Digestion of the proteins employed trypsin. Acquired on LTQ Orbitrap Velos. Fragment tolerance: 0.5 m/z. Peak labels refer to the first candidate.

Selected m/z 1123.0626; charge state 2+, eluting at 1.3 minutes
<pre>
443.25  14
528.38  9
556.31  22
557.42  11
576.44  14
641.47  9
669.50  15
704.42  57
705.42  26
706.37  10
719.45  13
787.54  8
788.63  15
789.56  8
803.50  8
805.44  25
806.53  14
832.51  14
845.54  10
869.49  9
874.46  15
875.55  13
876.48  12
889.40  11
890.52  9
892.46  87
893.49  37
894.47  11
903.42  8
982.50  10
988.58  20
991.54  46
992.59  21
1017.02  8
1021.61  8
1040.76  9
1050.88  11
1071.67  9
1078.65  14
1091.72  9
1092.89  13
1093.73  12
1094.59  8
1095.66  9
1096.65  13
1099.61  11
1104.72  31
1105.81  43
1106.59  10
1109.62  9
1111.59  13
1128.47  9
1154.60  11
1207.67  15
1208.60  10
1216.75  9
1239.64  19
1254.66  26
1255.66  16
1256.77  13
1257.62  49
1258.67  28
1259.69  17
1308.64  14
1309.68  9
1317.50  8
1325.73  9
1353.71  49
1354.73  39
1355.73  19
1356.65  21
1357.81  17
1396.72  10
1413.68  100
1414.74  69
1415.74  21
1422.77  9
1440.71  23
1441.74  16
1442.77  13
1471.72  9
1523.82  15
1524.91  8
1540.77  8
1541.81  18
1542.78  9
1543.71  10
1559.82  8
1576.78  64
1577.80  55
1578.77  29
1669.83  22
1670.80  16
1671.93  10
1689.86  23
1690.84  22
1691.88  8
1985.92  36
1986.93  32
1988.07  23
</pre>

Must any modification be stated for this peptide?
No reportable modification.

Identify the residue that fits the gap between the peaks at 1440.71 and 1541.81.
Subtraction gives 101.10, which matches the residue mass of threonine (T) (101.05).

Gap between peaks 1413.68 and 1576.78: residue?
The residue mass of tyrosine (Y) is 163.06, which matches the gap of 163.10.

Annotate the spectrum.
m/z 576.44: y5
m/z 704.42: y7
m/z 805.44: y8
m/z 892.46: y9
m/z 991.54: y10
m/z 1128.47: y11
m/z 1257.62: y12
m/z 1356.65: y13
m/z 1413.68: y14
m/z 1576.78: y15
m/z 1689.86: y16
m/z 845.54: y16^2+
m/z 443.25: b4
m/z 556.31: b5
m/z 669.50: b6
m/z 832.51: b7
m/z 889.40: b8
m/z 988.58: b9
m/z 1254.66: b11
m/z 1353.71: b12
m/z 1440.71: b13
m/z 1541.81: b14
m/z 1669.83: b16
m/z 1985.92: b19
m/z 874.46: y9-H2O
m/z 1111.59: y11-NH3
m/z 1239.64: y12-H2O
m/z 1396.72: y14-NH3
m/z 1099.61: b10-H2O
m/z 1422.77: b13-H2O
m/z 1523.82: b14-H2O
m/z 528.38: a5
m/z 641.47: a6
m/z 1325.73: a12
m/z 557.42: b5 isotope
m/z 705.42: y7 isotope
m/z 806.53: y8 isotope
m/z 893.49: y9 isotope
m/z 992.59: y10 isotope
m/z 1255.66: b11 isotope
m/z 1258.67: y12 isotope
m/z 1354.73: b12 isotope
m/z 1357.81: y13 isotope
m/z 1414.74: y14 isotope
m/z 1441.74: b13 isotope
m/z 1524.91: b14-H2O isotope
m/z 1542.78: b14 isotope
m/z 1577.80: y15 isotope
m/z 1670.80: b16 isotope
m/z 1690.84: y16 isotope
m/z 1986.93: b19 isotope

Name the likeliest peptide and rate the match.
1. LAEEIIYGVEHVSTGASNDIK (0.99)

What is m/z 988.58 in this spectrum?
It is b9 at m/z 988.58: the first 9 residues (LAEEIIYGV), charge 1+.

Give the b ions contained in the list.
b4, b5, b6, b7, b8, b9, b11, b12, b13, b14, b16 and b19.

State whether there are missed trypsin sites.
None were missed.